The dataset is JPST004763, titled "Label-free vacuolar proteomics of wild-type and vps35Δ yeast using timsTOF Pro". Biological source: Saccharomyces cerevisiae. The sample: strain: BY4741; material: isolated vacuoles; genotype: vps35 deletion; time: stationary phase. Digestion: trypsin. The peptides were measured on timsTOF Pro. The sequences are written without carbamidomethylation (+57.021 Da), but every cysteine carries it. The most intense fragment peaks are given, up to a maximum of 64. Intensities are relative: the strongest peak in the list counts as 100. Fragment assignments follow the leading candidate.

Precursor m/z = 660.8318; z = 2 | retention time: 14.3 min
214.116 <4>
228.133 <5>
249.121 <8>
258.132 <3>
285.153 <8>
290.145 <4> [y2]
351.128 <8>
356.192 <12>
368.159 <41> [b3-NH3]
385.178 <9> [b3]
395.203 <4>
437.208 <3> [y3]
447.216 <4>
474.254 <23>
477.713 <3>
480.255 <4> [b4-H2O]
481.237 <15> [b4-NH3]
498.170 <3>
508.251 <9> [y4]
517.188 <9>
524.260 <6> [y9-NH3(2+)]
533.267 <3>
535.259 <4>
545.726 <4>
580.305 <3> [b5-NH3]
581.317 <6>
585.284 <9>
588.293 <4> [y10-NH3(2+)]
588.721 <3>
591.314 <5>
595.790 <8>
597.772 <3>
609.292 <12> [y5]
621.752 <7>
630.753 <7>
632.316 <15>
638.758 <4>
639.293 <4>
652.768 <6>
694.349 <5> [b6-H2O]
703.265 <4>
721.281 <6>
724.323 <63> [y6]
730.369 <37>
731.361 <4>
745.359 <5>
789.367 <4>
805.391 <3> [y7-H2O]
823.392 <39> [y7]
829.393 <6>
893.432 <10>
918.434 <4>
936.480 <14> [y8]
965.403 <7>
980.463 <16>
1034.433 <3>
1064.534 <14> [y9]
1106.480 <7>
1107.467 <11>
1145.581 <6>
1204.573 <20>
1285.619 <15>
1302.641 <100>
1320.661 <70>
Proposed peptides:
* QQQLVDTAFDR - 0.99
PTMs: none
Chemical formula: C56H89N17O20
Theoretical neutral mass: 1319.6470 Da
Precursor mass error: +1.6 ppm
Share of listed intensity explained: 32%
Species: Saccharomyces cerevisiae